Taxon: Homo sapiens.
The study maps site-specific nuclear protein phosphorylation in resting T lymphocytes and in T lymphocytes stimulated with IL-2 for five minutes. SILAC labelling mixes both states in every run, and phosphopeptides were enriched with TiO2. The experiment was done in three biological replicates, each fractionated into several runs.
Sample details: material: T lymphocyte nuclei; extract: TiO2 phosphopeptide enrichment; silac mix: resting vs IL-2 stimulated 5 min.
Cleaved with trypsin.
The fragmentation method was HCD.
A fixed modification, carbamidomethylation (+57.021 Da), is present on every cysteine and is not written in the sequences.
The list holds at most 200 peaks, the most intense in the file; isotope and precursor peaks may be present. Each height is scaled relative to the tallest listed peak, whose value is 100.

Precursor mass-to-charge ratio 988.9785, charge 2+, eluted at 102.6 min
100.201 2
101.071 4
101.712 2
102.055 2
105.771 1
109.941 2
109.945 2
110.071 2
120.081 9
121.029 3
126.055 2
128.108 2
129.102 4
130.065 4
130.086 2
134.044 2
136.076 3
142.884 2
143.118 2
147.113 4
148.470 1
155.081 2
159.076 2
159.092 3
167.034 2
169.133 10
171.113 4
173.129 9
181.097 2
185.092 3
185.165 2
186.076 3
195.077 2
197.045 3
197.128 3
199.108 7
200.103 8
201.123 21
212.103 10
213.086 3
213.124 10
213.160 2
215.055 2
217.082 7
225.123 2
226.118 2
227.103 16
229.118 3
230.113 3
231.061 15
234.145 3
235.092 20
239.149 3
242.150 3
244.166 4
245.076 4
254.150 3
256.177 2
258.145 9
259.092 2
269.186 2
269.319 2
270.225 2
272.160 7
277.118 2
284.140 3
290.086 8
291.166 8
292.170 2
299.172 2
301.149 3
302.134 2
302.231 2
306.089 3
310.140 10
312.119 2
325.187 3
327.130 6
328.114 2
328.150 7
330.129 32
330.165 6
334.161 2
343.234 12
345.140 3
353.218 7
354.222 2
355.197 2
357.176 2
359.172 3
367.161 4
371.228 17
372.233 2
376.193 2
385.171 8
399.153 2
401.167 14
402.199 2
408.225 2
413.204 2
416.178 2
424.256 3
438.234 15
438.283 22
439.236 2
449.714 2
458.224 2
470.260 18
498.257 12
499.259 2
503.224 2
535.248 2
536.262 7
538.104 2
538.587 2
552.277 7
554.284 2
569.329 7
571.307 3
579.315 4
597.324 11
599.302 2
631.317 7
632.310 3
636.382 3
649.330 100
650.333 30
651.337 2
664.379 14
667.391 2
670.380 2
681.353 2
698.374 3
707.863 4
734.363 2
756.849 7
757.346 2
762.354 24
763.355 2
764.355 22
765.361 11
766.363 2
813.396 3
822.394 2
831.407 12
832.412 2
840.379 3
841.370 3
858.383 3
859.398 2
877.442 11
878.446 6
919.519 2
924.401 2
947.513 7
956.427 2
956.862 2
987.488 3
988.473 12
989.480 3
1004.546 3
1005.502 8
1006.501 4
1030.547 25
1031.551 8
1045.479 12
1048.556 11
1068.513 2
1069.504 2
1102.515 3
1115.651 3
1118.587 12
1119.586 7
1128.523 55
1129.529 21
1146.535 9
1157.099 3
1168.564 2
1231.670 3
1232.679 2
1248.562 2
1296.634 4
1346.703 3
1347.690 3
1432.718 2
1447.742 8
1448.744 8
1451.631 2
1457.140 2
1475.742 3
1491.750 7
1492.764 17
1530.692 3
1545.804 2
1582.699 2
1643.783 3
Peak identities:
  147.113 y1 +K
  234.145 y2 +S
  291.166 y3 +G
  438.234 y4 +F
  552.277 y5 +N
  649.330 y6 +P
  764.355 y7 +D
  877.442 y8 +I
  1005.502 y9 +Q
  1118.587 y10 +L
  1231.670 y11 +L
  1346.703 y12 +D
  1447.742 y13 +T
  231.061 b2 +DD
  330.129 b3 +V
  401.167 b4 +A
  858.383 b8
  129.102 y1-H2O
  130.086 y1-NH3
  535.248 y5-NH3
  631.317 y6-H2O
  312.119 b3-H2O
  840.379 b8-H2O
  302.134 a3
  299.172 VAQ internal
  301.149 AQT internal
  327.130 DPN internal
  330.165 TDL internal
  345.140 QTD internal
  357.176 QID internal
  359.172 PNF internal
  416.178 AQTD internal
  458.224 QTDL internal
  470.260 DLLQ internal
  503.224 PNFGS internal
  101.071 immonium Q
  120.081 immonium F
  292.170 y3 isotope
  439.236 y4 isotope
  650.333 y6 isotope
  651.337 y6 2nd isotope
  765.361 y7 isotope
  766.363 y7 2nd isotope
  878.446 y8 isotope
  1006.501 y9 isotope
  1119.586 y10 isotope
  1232.679 y11 isotope
  1448.744 y13 isotope
Assignment: DDVAQTDLLQIDPNFGSK isolated at M+1
P(correct): 80%
Not ruled out: DDVAQ(deam)TDLLQIDPNFGSK, 5%
A deamidated peptide is hard to tell from a heavier isotope of the unmodified one.
Observed mass: 1975.942 Da (M+1 peak)